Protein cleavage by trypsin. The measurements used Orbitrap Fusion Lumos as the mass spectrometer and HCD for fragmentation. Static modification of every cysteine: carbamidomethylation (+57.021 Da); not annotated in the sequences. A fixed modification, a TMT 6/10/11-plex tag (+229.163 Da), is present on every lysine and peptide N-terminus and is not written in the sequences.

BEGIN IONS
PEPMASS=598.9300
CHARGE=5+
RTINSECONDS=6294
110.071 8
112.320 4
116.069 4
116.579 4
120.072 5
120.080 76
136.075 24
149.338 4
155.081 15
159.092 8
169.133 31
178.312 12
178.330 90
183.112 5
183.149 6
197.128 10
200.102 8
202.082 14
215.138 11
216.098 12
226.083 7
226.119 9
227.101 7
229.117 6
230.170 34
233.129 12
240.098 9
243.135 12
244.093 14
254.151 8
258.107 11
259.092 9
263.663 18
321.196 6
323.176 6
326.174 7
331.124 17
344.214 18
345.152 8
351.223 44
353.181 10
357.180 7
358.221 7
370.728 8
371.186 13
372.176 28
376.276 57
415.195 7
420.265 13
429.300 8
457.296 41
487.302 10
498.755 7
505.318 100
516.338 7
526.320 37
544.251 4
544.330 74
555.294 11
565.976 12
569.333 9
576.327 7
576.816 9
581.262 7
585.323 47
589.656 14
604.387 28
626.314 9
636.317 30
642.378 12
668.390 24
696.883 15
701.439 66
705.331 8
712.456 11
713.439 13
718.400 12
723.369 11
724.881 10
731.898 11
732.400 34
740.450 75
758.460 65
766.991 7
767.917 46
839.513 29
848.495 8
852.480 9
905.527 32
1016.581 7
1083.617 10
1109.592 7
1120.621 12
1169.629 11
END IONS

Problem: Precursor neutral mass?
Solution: By the relation M = (m/z − 1.00728) × 5, M is 2989.614 Da.

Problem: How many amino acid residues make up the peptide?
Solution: A total of 23 residues.

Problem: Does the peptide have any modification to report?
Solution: The answer is no.

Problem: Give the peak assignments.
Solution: 376.276 [y1 +K] | 505.318 [y2 +E] | 604.387 [y3 +V] | 701.439 [y4 +P] | 351.223 [y4++] | 758.460 [y5 +G] | 905.527 [y6 +F] | 1120.621 [y8 +SQ] | 344.214 [b1 +N] | 457.296 [b2 +L] | 544.330 [b3 +S] | 740.450 [b5 +PV] | 839.513 [b6 +V] | 1169.629 [b9 +SNE] | 487.302 [y2-H2O] | 370.728 [y5-H2O++] | 526.320 [b3-H2O] | 429.300 [a2] | 516.338 [a3] | 712.456 [a5] | 155.081 [int(GP)] | 169.133 [int(PV-CO)] | 197.128 [int(PV)] | 200.102 [int(QA)] | 202.082 [int(SN)] | 215.138 [int(EL-CO)] | 216.098 [int(SQ)] | 226.083 [int(NE-H2O)] | 229.117 [int(VE)] | 240.098 [int(EQ-H2O)] | 243.135 [int(EL)] | 244.093 [int(NE)] | 254.151 [int(GPV)] | 258.107 [int(EQ)] | 331.124 [int(SNE)] | 626.314 [int(PVVSNE)] | 120.080 [Imm-F] | 230.170 [tag ion]

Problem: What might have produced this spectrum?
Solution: NLSPVVSNELLEQAFSQFGPVEK, 0.99

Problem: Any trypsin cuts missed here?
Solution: None present.